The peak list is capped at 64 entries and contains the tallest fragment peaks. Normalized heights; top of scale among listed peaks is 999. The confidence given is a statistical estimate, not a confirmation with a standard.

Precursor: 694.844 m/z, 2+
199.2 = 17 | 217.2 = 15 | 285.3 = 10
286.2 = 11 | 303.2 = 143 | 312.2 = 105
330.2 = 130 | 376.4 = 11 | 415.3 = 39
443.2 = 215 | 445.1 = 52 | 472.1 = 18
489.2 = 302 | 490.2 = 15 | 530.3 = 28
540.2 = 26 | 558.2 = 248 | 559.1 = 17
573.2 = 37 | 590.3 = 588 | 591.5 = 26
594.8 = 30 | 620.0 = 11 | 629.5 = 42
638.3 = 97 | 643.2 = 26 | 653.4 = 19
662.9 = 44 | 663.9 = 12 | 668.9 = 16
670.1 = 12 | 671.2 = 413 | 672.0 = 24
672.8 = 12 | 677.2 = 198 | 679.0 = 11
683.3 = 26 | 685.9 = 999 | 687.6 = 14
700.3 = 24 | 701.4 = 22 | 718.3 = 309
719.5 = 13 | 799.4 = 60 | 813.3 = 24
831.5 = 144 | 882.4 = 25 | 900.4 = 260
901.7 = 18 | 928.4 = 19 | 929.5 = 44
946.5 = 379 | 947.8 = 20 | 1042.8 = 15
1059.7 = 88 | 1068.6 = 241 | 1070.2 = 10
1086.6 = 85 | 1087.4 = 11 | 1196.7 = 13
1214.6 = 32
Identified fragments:
303.2 → y2 +QR
489.2 → y3 +W
590.3 → y4 +T
718.3 → y5 +Q
831.5 → y6 +L
946.5 → y7 +D
1059.7 → y8 +I
594.8 → y9²⁺ +E
638.3 → y10²⁺ +S
330.2 → b3 +[Acetyl]-ASE
443.2 → b4 +I
558.2 → b5 +D
671.2 → b6 +L
799.4 → b7 +Q
900.4 → b8 +T
1086.6 → b9 +W
1214.6 → b10 +Q
573.2 → y4-NH3
700.3 → y5-H2O
813.3 → y6-H2O
929.5 → y7-NH3
629.5 → y10-H2O²⁺
312.2 → b3-H2O
540.2 → b5-H2O
882.4 → b8-H2O
1068.6 → b9-H2O
415.3 → a4
643.2 → a6
685.9 → prec-H2O²⁺
490.2 → y3 M+1
559.1 → b5 M+1
672.0 → b6 M+1
Potential peptides:
1. [Acetyl]-ASEIDLQTWQR (prob. 99%)
Molecular formula: C60H93N17O21; Bond coverage: 10 of 10; Order not shown by the fragments: none

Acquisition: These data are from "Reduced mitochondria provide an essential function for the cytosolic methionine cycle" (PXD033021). In terms of species, the sample is from Paratrimastix pyriformis. Recorded for this sample: material: cells; tmt channels: differential centrifugation subcellular fractions (LOPIT). Protease: trypsin. The instrument was Orbitrap Fusion, and the fragmentation method was CID. Fragments were measured at unit resolution, so match them within 0.5 m/z.